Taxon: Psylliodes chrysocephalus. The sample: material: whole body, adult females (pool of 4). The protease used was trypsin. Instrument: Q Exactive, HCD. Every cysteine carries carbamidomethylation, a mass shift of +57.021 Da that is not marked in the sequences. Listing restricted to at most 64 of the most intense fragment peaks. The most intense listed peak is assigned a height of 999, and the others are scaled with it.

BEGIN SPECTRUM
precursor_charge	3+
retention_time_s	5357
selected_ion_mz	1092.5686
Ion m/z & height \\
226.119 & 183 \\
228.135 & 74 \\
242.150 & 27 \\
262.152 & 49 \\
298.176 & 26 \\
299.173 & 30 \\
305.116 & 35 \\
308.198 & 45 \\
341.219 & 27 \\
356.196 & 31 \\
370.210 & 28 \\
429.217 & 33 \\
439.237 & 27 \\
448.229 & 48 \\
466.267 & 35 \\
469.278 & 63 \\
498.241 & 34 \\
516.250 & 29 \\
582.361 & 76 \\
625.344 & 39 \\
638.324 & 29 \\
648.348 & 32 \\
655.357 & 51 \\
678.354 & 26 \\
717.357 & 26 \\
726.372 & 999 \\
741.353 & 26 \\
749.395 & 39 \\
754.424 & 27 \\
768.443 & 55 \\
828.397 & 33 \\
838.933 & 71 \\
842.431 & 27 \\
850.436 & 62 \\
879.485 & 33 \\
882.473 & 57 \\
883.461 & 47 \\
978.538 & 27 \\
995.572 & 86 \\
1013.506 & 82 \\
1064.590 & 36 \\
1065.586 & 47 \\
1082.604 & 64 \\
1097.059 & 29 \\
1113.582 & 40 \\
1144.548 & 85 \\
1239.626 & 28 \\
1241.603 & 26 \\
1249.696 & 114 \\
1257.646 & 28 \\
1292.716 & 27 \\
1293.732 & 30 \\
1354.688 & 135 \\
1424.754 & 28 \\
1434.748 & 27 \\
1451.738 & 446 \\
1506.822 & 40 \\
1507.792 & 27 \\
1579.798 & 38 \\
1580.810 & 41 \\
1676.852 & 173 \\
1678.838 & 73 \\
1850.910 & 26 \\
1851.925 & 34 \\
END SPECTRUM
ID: NIAENLVEDGATLQMGIGSIPDAVLAALTNHK, 60%
What each peak is: {"b2": 228.135, "b3": 299.173, "y12++": 625.344, "b6-NH3": 638.324, "b7": 754.424, "b8": 883.461, "y12": 1249.696, "y28++": 1424.754, "y15": 1506.822}